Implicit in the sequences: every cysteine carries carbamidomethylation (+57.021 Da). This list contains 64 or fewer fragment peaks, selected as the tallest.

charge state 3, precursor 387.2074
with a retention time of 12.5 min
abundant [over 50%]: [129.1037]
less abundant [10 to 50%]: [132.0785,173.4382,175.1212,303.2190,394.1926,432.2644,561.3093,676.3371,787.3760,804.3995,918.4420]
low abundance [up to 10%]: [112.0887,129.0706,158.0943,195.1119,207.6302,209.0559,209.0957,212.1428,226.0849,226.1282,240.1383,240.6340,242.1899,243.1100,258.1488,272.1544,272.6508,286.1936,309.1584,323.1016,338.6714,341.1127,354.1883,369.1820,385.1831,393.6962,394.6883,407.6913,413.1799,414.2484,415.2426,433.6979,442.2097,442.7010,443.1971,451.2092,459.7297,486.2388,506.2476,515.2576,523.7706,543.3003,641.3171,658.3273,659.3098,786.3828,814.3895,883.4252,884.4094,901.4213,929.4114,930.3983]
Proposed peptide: LKNQDEEKR
Posterior probability: 99%
Modified residues: none; Formula: C47H82N16O18; Backbone bonds with an ion: 8 of 8; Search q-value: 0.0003; Source protein: DegT/DnrJ/EryC1/StrS aminotransferase family protein (HMPREF0397_1958, D5RFH3); Protein positions: 329-337; Stretches of unproven order: none
Assigned peaks:
112.09: imm R-NH3
158.09: y1-NH3
175.12: y1
207.63: y3-H2O²⁺
240.14: internal EK-H2O
242.19: b2
258.15: internal EK
272.15: y4-H2O²⁺
286.19: y2-NH3
303.22: y2
338.67: y5²⁺
393.70: y6-H2O²⁺
394.19: y6-NH3²⁺
414.25: y3-H2O
415.24: y3-NH3
432.26: y3
451.21: y7-NH3²⁺
459.73: y7²⁺
486.24: internal KNQD
515.26: y8-NH3²⁺
523.77: y8²⁺
543.30: y4-H2O
561.31: y4
658.33: y5-H2O
659.31: y5-NH3
676.34: y5
786.38: y6-H2O
787.38: y6-NH3
804.40: y6
901.42: y7-NH3
918.44: y7

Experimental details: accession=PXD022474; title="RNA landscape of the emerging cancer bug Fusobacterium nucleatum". In terms of species, the sample is from Fusobacterium nucleatum subsp. nucleatum ATCC 23726. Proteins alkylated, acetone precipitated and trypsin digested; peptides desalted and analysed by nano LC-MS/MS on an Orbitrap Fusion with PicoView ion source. Sample conditions: strain: ATCC 23726. Enzyme: trypsin. Instrument: Orbitrap Fusion; fragmentation: HCD.